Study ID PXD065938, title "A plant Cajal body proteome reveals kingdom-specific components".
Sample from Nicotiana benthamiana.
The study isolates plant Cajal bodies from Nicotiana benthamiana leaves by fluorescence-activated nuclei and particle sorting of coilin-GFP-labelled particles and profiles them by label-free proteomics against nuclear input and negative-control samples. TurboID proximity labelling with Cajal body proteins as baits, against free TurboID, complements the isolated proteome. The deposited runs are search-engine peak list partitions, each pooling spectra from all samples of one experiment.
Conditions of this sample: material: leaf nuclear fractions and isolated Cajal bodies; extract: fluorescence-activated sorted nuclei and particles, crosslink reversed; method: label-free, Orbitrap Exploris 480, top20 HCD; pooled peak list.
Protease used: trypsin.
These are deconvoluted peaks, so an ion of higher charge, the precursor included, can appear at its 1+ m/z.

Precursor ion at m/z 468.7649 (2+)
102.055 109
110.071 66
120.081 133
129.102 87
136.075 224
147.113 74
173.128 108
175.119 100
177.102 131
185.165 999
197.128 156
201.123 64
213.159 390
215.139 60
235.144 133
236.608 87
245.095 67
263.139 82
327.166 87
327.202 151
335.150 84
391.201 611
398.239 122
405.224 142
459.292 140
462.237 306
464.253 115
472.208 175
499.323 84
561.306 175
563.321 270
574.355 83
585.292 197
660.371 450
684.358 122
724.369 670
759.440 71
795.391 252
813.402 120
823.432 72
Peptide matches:
* IVYVAPM(ox)K: 99%
Monoisotopic mass: 935.5150 Da; Matched intensity: 62%; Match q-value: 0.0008; Residues the ladder does not order: P6-M7
Peak identities: [(129.102, "y1-H2O"), (136.075, "imm Y"), (147.113, "y1"), (185.165, "a2"), (213.159, "b2"), (235.144, "internal VY-CO"), (245.095, "internal PM(ox)"), (263.139, "internal VY"), (327.202, "y3-CH4SO"), (391.201, "y3"), (398.239, "y4-CH4SO"), (462.237, "y4"), (561.306, "y5"), (660.371, "y6-CH4SO"), (724.369, "y6"), (759.440, "y7-CH4SO"), (823.432, "y7")]